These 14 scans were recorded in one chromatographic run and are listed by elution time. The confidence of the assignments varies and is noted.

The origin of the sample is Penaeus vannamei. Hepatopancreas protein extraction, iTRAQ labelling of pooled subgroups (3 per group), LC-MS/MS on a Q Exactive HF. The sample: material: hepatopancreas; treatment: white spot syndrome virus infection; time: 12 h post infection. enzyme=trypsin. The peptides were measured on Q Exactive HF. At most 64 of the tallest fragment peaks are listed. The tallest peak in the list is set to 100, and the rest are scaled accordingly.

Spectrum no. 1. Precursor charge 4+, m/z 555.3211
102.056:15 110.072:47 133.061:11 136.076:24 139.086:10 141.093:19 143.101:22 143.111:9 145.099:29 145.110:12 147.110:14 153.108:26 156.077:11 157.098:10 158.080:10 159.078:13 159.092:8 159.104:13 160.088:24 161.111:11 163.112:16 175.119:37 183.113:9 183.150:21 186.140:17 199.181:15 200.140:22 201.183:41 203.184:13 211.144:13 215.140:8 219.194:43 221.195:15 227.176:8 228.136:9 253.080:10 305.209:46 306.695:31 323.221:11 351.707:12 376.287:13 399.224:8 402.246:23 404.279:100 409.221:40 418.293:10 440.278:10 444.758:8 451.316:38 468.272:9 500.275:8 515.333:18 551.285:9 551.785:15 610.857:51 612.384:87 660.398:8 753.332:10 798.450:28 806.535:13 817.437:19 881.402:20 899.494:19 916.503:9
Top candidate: [iTRAQ8plex]-VPGK[iTRAQ8plex]DDVTGEPLVQR
Reliability: 99%
Also possible: none found
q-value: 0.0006
Measured neutral mass: 2217.255 Da
Order not shown by the fragments: P2-D6, G9-E10, V13-Q14
Assignments: 102.056 immonium E; 175.119 y1; 306.695 y5(2+); 376.287 a1; 402.246 y3; 404.279 b1; 515.333 y4; 610.857 b6(2+); 612.384 y5; 660.398 b7(2+); 798.450 y7; 817.437 int. PGK[iTRAQ8plex]DD; 899.494 y8; 916.503 int. PGK[iTRAQ8plex]DDV

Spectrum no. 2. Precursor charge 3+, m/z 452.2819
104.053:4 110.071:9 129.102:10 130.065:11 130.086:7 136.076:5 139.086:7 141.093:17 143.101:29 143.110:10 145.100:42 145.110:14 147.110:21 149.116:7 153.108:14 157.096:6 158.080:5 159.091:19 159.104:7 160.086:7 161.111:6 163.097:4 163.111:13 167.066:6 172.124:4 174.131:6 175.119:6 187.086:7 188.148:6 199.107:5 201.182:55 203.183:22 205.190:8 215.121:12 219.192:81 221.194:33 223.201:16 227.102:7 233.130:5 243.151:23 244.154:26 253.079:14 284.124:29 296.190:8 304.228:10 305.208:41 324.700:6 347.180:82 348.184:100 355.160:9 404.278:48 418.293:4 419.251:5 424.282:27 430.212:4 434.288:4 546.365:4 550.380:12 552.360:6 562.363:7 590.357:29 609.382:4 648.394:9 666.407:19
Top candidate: [iTRAQ8plex]-VWVGGTK[iTRAQ8plex]
Reliability: 90%
Also possible: none found
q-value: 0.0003
Measured neutral mass: 1353.824 Da
Order not shown by the fragments: T6-K7
Assignments: 159.091 immonium W; 296.190 y3-H2O(2+); 305.208 whole tag; 324.700 y4-H2O(2+); 404.278 b1; 434.288 y1-NH3; 552.360 y2; 562.363 a2; 590.357 b2; 609.382 y3; 648.394 y4-H2O; 666.407 y4

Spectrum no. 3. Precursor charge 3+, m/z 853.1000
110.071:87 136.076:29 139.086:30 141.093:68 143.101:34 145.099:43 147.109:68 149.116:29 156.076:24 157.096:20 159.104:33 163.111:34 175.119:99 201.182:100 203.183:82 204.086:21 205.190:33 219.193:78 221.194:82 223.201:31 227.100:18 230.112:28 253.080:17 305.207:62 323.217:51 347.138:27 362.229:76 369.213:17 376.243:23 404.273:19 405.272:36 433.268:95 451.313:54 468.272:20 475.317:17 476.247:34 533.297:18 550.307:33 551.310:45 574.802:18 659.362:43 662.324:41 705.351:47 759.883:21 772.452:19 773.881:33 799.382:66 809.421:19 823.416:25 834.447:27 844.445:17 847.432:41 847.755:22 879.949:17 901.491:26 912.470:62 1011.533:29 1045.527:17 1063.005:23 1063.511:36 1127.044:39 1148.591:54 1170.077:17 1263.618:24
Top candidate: [iTRAQ8plex]-GAPEIEQAGHDHVLHWTAER
Reliability: 99%
Also possible: none found
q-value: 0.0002
Measured neutral mass: 2556.278 Da
Order not shown by the fragments: P3-E4, Q7-H10, T17-E19
Assignments: 110.071 immonium H; 175.119 y1; 227.100 int. PE; 230.112 y4-NH3(2+); 362.229 b1; 405.272 a2; 433.268 b2; 476.247 y4; 574.802 y9(2+); 659.362 b4; 662.324 y5; 705.351 b11(2+); 772.452 b5; 773.881 b12(2+); 799.382 y6; 823.416 b13(2+); 847.432 precursor-NH3(3+); 879.949 b14(2+); 901.491 b6; 912.470 y7; 1011.533 y8; 1063.005 y18(2+); 1063.511 y18(2+) iso1; 1148.591 y9; 1263.618 y10

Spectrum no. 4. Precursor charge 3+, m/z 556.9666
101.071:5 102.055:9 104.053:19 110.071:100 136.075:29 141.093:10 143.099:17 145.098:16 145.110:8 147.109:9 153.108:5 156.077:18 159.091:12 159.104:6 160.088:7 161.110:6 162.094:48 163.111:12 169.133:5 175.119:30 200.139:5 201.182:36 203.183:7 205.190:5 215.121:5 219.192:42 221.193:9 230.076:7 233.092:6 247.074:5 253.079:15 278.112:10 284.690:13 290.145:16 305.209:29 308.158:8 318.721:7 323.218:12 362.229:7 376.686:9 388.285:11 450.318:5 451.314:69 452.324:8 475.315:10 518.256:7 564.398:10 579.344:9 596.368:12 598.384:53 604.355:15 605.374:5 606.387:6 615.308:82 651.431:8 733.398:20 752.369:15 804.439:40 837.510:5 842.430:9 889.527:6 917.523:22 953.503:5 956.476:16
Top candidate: [iTRAQ8plex]-GLEEALHPVEDR
Reliability: 99%
Also possible: none found
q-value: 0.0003
Measured neutral mass: 1667.878 Da
Order not shown by the fragments: V9-E10
Assignments: 102.055 immonium E; 110.071 immonium H; 175.119 y1; 290.145 y2; 305.209 whole tag; 308.158 y5(2+); 362.229 b1; 376.686 y6(2+); 475.315 b2; 518.256 y4; 604.355 b3; 615.308 y5; 733.398 b4; 752.369 y6; 804.439 b5; 889.527 a6; 917.523 b6

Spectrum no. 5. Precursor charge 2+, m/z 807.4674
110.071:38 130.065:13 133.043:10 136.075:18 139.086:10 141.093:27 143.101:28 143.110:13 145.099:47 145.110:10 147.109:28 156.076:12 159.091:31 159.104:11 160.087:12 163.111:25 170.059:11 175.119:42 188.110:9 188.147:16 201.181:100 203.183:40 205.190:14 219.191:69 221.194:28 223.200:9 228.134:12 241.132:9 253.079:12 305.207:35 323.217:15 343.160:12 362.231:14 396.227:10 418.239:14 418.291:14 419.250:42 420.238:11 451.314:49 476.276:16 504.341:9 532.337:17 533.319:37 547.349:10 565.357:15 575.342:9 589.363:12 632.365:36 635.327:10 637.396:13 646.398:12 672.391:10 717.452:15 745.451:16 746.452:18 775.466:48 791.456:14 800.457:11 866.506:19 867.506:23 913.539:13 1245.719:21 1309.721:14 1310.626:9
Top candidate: [iTRAQ8plex]-NLGM[Oxidation]AGLWK[iTRAQ8plex]
Reliability: 90%
Also possible: none found
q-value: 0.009
Measured neutral mass: 1612.920 Da
Order not shown by the fragments: M4-L7
Assignments: 159.091 immonium W; 419.250 b1; 451.314 y1; 504.341 a2; 532.337 b2; 589.363 b3; 637.396 y2; 672.391 b4-CH4SO; 775.466 precursor-CH4SO(2+); 800.457 b6-CH4SO; 913.539 b7-CH4SO
Another precursor seems to contribute: [iTRAQ8plex]-GNVGIPGFGGK[iTRAQ8plex] (2+, m/z 805.98): 476.276 b2; 565.357 y3; 575.342 b3; 632.365 b4; 745.451 b5

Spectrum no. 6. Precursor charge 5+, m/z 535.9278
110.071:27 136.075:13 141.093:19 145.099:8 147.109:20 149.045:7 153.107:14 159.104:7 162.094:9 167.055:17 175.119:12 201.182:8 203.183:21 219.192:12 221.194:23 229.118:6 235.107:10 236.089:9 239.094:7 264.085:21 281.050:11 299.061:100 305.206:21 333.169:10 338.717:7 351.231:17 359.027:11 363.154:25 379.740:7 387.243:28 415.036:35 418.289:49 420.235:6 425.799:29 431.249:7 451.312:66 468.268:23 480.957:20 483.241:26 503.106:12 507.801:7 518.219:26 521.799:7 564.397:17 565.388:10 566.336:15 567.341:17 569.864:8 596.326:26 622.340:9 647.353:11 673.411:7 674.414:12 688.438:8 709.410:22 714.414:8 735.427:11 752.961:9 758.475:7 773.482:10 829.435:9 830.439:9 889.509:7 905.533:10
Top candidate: [iTRAQ8plex]-LK[iTRAQ8plex]PLSVEEVEVAPPQK[iTRAQ8plex]
Reliability: 90%
Also possible: none found
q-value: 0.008
Measured neutral mass: 2674.603 Da
Order not shown by the fragments: P3-E7, V9-A12, P14-Q15
Assignments: 338.717 y3(2+); 387.243 y4(2+); 418.289 b1; 425.799 b2(2+); 451.312 y1; 688.438 b7(2+); 752.961 b8(2+); 773.482 y4

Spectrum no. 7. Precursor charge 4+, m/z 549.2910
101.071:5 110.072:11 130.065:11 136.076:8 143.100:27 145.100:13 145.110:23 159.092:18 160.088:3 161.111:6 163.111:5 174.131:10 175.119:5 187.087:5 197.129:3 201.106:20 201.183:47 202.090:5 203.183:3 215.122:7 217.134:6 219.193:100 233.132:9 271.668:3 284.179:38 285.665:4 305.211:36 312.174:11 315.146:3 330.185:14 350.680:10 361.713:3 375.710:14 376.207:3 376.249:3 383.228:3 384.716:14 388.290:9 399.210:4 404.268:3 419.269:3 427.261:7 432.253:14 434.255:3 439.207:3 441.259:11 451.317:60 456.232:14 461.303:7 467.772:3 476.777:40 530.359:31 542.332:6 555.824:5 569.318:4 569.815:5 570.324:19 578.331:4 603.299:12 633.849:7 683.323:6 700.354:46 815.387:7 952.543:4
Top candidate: [iTRAQ8plex]-AGHPTIAWQIDPFGHSR
Reliability: 99%
Also possible: none found
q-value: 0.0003
Measured neutral mass: 2193.135 Da
Order not shown by the fragments: G2-H3, P4-T5, H15-S16
Assignments: 101.071 immonium Q; 110.072 immonium H; 159.092 immonium W; 175.119 y1; 285.665 b3(2+); 305.211 whole tag; 350.680 y6(2+); 375.710 b5-H2O(2+); 376.249 b1; 383.228 int. PTIA; 384.716 b5(2+); 399.210 y3; 432.253 b6-H2O(2+); 439.207 y4-NH3; 441.259 b6(2+); 456.232 y4; 467.772 b7-H2O(2+); 476.777 b7(2+); 542.332 a3; 569.815 b8(2+); 570.324 b3; 603.299 y5; 633.849 b9(2+); 683.323 y6-NH3; 700.354 y6; 815.387 y7; 952.543 b7

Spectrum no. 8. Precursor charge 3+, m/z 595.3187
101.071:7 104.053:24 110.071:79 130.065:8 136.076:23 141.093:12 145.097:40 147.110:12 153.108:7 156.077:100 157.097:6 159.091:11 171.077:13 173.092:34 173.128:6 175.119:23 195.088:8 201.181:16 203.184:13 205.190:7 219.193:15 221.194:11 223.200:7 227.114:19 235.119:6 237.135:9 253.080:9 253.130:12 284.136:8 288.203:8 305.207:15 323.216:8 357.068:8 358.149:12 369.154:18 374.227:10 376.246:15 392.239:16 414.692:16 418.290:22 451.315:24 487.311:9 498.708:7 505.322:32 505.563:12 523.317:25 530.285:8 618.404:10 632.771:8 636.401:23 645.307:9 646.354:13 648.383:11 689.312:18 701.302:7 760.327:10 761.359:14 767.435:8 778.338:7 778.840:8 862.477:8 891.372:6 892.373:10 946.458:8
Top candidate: [iTRAQ8plex]-AFLMANADTQELR
Reliability: 90%
Also possible: none found
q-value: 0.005
Measured neutral mass: 1782.934 Da
Order not shown by the fragments: N6-D8, T9-E11
Assignments: 101.071 immonium Q; 104.053 immonium M; 175.119 y1; 288.203 y2; 376.246 b1; 523.317 b2; 636.401 b3; 646.354 y5; 767.435 b4; 946.458 y8

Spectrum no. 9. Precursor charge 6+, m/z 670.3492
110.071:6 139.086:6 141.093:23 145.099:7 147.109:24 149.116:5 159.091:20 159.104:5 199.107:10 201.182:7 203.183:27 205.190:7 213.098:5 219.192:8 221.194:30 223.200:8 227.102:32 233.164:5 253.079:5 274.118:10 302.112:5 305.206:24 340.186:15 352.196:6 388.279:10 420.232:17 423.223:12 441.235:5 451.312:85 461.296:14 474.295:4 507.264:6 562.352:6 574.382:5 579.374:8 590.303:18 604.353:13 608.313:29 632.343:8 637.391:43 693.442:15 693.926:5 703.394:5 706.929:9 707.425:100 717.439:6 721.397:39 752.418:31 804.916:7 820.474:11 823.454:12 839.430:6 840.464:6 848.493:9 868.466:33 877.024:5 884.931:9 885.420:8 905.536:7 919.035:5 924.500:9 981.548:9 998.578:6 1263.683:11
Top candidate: [iTRAQ8plex]-AIDIPAQGHAASGDC[Carbamidomethyl]IVSGWGALTEGGSSPSALQK[iTRAQ8plex]
Reliability: 60%
Also possible: something else (40%)
Measured neutral mass: 4016.052 Da
Assignments: 110.071 immonium H; 159.091 immonium W; 451.312 y1; 474.295 y6(2+); 562.352 y2-NH3; 579.374 y2; 604.353 b3; 717.439 b4; 804.916 b14(2+); 884.931 b15(2+)
Another precursor seems to contribute: [iTRAQ8plex]-DSTLFIK[iTRAQ8plex]PELTANWK[iTRAQ8plex] (4+, m/z 669.64): 608.313 b3; 637.391 y2; 721.397 b4; 868.466 b5; 981.548 b6

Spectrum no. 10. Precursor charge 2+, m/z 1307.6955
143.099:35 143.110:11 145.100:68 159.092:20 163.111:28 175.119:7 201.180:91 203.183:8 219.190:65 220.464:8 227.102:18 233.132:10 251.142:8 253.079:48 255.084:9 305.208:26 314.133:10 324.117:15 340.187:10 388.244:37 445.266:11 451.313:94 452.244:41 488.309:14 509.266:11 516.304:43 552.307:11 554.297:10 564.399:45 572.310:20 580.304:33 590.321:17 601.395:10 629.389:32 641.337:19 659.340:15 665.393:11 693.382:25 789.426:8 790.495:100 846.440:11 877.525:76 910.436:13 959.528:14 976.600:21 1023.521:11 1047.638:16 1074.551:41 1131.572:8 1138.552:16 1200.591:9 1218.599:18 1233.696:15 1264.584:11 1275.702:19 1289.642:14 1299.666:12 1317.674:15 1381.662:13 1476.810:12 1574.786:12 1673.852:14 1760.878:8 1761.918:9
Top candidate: [iTRAQ8plex]-M[Oxidation]GAIC[Carbamidomethyl]GLDGSVWAVSPELK[iTRAQ8plex]
Reliability: 99%
Also possible: none found
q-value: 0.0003
Measured neutral mass: 2613.376 Da
Order not shown by the fragments: C5-G6, G9-V11, P16-E17
Assignments: 159.092 immonium W; 314.133 int. SPE; 340.187 int. PEL; 445.266 b2-CH4SO; 451.313 y1; 452.244 b1; 509.266 b2; 516.304 b3-CH4SO; 552.307 a3; 564.399 y2; 580.304 b3; 629.389 b4-CH4SO; 665.393 a4; 693.382 b4; 790.495 y4; 846.440 b6-CH4SO; 877.525 y5; 910.436 b6; 959.528 b7-CH4SO; 976.600 y6; 1023.521 b7; 1047.638 y7; 1074.551 b8-CH4SO; 1131.572 b9-CH4SO; 1138.552 b8; 1218.599 b10-CH4SO; 1233.696 y8; 1264.584 b10-H2O; 1317.674 b11-CH4SO; 1381.662 b11; 1476.810 y11; 1574.786 b13-CH4SO; 1673.852 b14-CH4SO; 1760.878 b15-CH4SO

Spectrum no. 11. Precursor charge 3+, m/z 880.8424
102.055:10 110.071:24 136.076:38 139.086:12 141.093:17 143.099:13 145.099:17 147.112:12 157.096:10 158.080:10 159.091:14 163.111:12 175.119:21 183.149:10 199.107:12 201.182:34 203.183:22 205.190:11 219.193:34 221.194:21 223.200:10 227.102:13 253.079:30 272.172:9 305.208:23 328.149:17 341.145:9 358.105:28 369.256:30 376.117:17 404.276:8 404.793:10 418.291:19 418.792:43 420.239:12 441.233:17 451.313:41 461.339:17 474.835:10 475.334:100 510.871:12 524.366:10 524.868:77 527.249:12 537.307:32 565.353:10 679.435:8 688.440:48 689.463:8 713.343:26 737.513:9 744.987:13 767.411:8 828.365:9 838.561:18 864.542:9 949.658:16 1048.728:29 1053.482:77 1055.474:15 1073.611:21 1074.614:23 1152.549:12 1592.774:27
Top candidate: [iTRAQ8plex]-K[iTRAQ8plex]VLVPTEIVPQDMYFPR
Reliability: 99%
Also possible: none found
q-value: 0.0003
Measured neutral mass: 2639.505 Da
Order not shown by the fragments: P5-E7, P10-Q11, M13-F15
Assignments: 102.055 immonium E; 136.076 immonium Y; 175.119 y1; 199.107 int. PT; 272.172 y2; 328.149 int. PTE; 341.145 int. PQD; 369.256 b1(2+); 418.792 b2(2+); 441.233 int. PTEI; 475.334 b3(2+); 524.868 b4(2+); 527.249 y8(2+); 679.435 b7-H2O(2+); 688.440 b7(2+); 713.343 y5; 737.513 b1; 744.987 b8(2+); 828.365 y6; 949.658 b3; 1048.728 b4; 1053.482 y8; 1152.549 y9; 1592.774 y13

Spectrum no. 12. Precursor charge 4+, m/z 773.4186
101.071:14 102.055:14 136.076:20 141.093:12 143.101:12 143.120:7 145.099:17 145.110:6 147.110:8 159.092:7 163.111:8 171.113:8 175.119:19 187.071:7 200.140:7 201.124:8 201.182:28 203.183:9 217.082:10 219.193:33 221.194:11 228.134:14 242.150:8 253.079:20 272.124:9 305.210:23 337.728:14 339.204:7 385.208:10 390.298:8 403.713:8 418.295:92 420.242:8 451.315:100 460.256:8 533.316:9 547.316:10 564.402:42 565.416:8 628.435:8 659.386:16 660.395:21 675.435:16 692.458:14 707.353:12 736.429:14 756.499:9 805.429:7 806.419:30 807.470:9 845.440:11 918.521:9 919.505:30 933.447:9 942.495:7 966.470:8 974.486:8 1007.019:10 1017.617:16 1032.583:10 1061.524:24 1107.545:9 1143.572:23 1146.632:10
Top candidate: [iTRAQ8plex]-LPLQIEDAMRPDAEESEGLQIK[iTRAQ8plex]
Reliability: 90%
Also possible: none found
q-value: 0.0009
Measured neutral mass: 3089.645 Da
Order not shown by the fragments: P2-L3, I5-R10, P11-E14, S16-G18
Assignments: 101.071 immonium Q; 102.055 immonium E; 339.204 int. PLQ; 390.298 a1; 418.295 b1; 451.315 y1; 564.402 y2; 628.435 b3; 675.435 y3-NH3; 692.458 y3; 736.429 b10(2+); 756.499 b4; 942.495 b14(2+); 1007.019 b15(2+); 1143.572 b18(2+)

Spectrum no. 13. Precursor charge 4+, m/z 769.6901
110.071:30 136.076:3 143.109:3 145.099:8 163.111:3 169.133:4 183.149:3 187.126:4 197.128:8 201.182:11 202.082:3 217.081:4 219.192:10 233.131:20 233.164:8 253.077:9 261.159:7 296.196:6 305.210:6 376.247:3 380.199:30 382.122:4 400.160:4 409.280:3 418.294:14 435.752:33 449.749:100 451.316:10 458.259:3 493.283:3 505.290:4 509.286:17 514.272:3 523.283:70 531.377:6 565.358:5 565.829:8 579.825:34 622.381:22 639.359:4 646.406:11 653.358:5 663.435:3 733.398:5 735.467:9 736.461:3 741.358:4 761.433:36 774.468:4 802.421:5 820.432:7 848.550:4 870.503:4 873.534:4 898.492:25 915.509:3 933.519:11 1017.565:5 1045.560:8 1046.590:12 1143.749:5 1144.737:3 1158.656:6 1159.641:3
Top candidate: [iTRAQ8plex]-AELDSLLTDEQLSNVPVVILGNK[iTRAQ8plex]
Reliability: 90%
Also possible: none found
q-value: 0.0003
Measured neutral mass: 3074.731 Da
Order not shown by the fragments: L3-D4, T8-V15, P16-V18
Assignments: 305.210 whole tag; 376.247 b1; 451.316 y1; 505.290 b2; 565.358 y2; 622.381 y3; 733.398 b4; 735.467 y4; 802.421 b5-H2O; 820.432 b5; 848.550 y5; 915.509 b6-H2O; 933.519 b6; 1046.590 b7; 1143.749 y8

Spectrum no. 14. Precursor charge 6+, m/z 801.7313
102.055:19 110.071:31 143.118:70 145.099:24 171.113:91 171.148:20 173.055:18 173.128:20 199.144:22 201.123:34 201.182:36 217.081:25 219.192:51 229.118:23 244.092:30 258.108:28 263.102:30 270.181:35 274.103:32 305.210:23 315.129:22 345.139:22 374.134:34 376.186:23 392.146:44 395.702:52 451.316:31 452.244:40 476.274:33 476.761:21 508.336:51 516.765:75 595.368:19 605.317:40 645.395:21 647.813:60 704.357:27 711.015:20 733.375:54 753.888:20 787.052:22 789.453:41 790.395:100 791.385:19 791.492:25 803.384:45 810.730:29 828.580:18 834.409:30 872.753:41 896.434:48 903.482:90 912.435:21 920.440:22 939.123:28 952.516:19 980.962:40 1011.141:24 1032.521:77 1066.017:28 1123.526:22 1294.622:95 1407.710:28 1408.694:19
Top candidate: [iTRAQ8plex]-GNEQGLQFDLVVAVTDGAADAALDGLHENTEFNHYGSHGK[iTRAQ8plex]
Reliability: 99%
Also possible: none found
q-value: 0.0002
Measured neutral mass: 4804.344 Da
Order not shown by the fragments: G1-N2, Q7-V14, T15-D16, G17-A18, G25-L26, E28-H34, G36-S37
Assignments: 102.055 immonium E; 110.071 immonium H; 244.092 int. DGA; 258.108 int. AAD; 270.181 int. VVA; 274.103 int. TDG; 305.210 whole tag; 315.129 int. EQG; 345.139 int. ENT; 376.186 int. FDL; 451.316 y1; 476.274 b2; 476.761 y6(2+); 508.336 y2; 605.317 b3; 645.395 y3; 711.015 y16(3+); 733.375 b4; 787.052 y18(3+); 789.453 y5; 790.395 b5; 810.730 y19(3+); 834.409 y20(3+); 872.753 y21(3+); 896.434 y22(3+); 903.482 b6; 912.435 y13(2+); 939.123 y24(3+); 952.516 y6; 980.962 y14(2+); 1011.141 y26(3+); 1066.017 y16(2+); 1123.526 y17(2+)